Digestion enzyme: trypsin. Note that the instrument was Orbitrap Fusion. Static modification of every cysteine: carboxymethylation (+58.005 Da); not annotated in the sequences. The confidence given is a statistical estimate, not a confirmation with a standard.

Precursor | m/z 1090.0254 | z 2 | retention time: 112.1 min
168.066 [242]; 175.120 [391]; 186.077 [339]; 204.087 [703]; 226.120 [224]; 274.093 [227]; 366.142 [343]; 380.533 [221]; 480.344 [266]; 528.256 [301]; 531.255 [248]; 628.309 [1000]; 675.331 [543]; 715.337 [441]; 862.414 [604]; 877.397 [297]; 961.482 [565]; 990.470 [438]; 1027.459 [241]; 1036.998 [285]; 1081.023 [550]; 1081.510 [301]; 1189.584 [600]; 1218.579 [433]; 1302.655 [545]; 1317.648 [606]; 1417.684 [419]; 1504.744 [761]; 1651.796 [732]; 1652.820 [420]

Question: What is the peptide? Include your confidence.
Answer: YGGLHFSDLVEVFSPPGSDR, probability 99%

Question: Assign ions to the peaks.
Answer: y1 at 175.120; y5 at 531.255; y6 at 628.309; y7 at 715.337; y8 at 862.414; y9 at 961.482; y11 at 1189.584; y12 at 1302.655; y13 at 1417.684; y14 at 1504.744; y15 at 1651.796; b5 at 528.256; b6 at 675.331; b8 at 877.397; b9 at 990.470; b11 at 1218.579; b12 at 1317.648; prec-H2O++ at 1081.023; prec-NH3++ at 1081.510